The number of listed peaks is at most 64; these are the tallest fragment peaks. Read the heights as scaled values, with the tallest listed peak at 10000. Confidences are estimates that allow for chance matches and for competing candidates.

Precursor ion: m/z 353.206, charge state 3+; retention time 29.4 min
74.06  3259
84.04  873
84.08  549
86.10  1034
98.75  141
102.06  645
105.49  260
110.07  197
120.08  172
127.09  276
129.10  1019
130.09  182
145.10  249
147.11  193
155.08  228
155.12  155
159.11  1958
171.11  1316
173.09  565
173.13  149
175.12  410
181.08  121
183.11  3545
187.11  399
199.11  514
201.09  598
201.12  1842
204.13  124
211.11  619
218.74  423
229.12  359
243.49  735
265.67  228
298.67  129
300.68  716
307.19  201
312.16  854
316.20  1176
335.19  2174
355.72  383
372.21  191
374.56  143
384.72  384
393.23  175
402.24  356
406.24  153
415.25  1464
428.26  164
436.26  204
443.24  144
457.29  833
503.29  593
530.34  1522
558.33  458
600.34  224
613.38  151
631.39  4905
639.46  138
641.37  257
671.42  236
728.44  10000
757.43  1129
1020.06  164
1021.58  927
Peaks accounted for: y_1 +K = 147.11, y_1++ = 74.06, y_2 +G = 204.13, y_3++ +L = 159.11, y_5 +GR = 530.34, y_5++ = 265.67, y_6 +T = 631.39, y_6++ = 316.20, y_7 +P = 728.44, y_7+++ = 243.49, y_8++ +T = 415.25, b_2 +EV = 229.12, y_1-H2O = 129.10, y_1-NH3 = 130.09, y_2-NH3 = 187.11, y_6-H2O = 613.38, y_6-H2O++ = 307.19, y_7-H2O++ = 355.72, y_8-H2O++ = 406.24, b_2-H2O = 211.11, b_3-H2O = 312.16, a_1 = 102.06, a_2 = 201.12, int. LG = 171.11, int. TP = 199.11, int. TGRL = 428.26, immonium E-H2O = 84.04, immonium K-NH3 = 84.08, immonium L/I = 86.10
Proposed sequence: EVTPTGRLGK (confidence 0.99)
Modifications: none
Elemental formula: C45H80N14O15
Explained intensity: 68%
Backbone bonds with an ion: 7 of 9
Source protein: Myomegalin (PDE4DIP, Q5VU43)
Residues: 702-711
Neutral mass: 1056.596 Da
Residues the ladder does not order: E1-V2, G6-R7

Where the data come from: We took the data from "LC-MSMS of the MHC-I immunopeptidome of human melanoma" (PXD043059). Organism: Homo sapiens. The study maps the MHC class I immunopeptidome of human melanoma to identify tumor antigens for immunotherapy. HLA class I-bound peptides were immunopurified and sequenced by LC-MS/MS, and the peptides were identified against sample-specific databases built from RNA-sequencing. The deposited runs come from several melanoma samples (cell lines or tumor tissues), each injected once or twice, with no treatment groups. Conditions of this sample: extract: MHC class I immunoprecipitated peptides. No enzymatic digestion preceded the measurement of these peptides. These spectra were measured on orbitrap.